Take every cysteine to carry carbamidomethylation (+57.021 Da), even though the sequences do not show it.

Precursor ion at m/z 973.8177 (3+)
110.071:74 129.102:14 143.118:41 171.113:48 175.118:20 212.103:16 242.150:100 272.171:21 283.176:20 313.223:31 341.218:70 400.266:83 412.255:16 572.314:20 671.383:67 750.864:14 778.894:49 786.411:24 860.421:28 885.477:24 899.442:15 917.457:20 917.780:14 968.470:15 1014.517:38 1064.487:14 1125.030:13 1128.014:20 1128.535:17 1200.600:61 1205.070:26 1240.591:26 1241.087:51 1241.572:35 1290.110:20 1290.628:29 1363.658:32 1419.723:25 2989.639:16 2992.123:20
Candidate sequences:
1. AVAVVAHQQLSEGEHYWEVDVGDKPR: 0.99
Modifications: none; Formula: C129H195N37O41; Calculated monoisotopic mass: 2918.4311 Da; Precursor mass error: +0.1 ppm; Intensity explained: 80%; Protein: Tripartite motif-containing protein 72 (TRIM72, Q6ZMU5); Protein positions: 331-356; Precursor neutral mass: 2918.431 Da; Order taken from the database: A1-V2, H7-E14, G22-D23
Fragment ions:
110.071 74 imm(H)
129.102 14 unknown
143.118 41 a2
171.113 48 b2
175.118 20 y1
212.103 16 unknown
242.150 100 b3
272.171 21 y2
283.176 20 unknown
313.223 31 a4
341.218 70 b4
400.266 83 y3
412.255 16 unknown
572.314 20 y5
671.383 67 y6
750.864 14 y12^2
778.894 49 b15^2
786.411 24 y7
860.421 28 b16^2
885.477 24 y8
899.442 15 unknown
917.457 20 unknown
917.780 14 unknown
968.470 15 unknown
1014.517 38 y9
1064.487 14 unknown
1125.030 13 b20^2
1128.014 20 y19-NH3^2
1128.535 17 unknown
1200.600 61 y10
1205.070 26 y20^2
1240.591 26 y21^2
1241.087 51 y21^2 13C
1241.572 35 unknown
1290.110 20 y22^2
1290.628 29 unknown
1363.658 32 y11
1419.723 25 b14
2989.639 16 unknown
2992.123 20 unknown

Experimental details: The biological material was derived from Homo sapiens. Conditions of this sample: run type: fraction series; strain: MHCC97H; material: cells; health: hepatocellular carcinoma; method: Q Exactive, data-dependent LC-MS/MS. Precursor fragmentation: HCD.